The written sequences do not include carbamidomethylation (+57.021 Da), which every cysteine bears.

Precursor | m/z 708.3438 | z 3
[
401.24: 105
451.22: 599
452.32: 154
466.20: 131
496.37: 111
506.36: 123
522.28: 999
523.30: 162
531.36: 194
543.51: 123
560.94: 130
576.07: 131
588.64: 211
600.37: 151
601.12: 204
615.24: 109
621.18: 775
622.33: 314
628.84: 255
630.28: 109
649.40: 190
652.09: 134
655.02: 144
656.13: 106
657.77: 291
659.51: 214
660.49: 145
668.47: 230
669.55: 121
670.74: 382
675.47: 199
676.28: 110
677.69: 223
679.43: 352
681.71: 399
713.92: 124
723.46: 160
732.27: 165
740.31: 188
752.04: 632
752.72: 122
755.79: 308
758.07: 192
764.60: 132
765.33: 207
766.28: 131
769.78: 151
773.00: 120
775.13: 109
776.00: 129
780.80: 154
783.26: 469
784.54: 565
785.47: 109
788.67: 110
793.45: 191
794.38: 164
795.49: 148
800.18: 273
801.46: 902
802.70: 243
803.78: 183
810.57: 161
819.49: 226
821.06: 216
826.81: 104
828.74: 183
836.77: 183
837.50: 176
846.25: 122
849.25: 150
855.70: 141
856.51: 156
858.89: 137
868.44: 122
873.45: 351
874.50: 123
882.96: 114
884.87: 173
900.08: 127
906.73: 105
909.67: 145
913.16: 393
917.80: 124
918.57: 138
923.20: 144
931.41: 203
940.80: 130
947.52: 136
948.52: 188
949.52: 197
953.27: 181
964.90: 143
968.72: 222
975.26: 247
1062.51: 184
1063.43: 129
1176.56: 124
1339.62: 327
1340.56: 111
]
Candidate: LTNDENNFLDYYVAYLR
Confidence in the match: 0.99
Share of listed intensity explained: 38%; Cleavages seen: 10 of 16; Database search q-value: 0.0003; Residues the ladder does not order: L1-E5, N6-F8
Assignments: y3 at 451.22 | y4 at 522.28 | y5 at 621.18 | y6 at 784.54 | y7 at 947.52 | y8 at 1062.51 | y12++ at 776.00 | b8 at 948.52 | b9++ at 531.36 | b10 at 1176.56 | b11 at 1339.62 | b11++ at 670.74 | b12++ at 752.04 | b15++ at 918.57 | b16++ at 975.26 | b7-H2O at 783.26 | y9++ or b10++ at 588.64 | b13++ or b7 at 801.46 | y3 isotope at 452.32 | y4 isotope at 523.30 | y5 isotope at 622.33 | y6 isotope at 785.47 | y8 isotope at 1063.43 | b11 isotope at 1340.56

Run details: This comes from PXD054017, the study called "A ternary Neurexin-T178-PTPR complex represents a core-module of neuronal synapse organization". Species listed for the study: Mus musculus and Rattus norvegicus. Multi-epitope affinity purifications with many antibodies against synaptic proteins, using solubilized mouse brain membranes, were analysed by label-free MS to map trans-synaptic protein networks; IgG and target-knockout APs serve as negative controls. Knockdown of the tetraspanin T178B in cultured neurons tested its role in the Neurexin-T178-PTPR core module. Experimental condition: material: brain membrane fraction; treatment: affinity purification with anti-CAC1E; method: Orbitrap Elite, CID top10. Proteins were digested with trypsin. Fragmentation used: CID. Fragment tolerance: 0.5 m/z.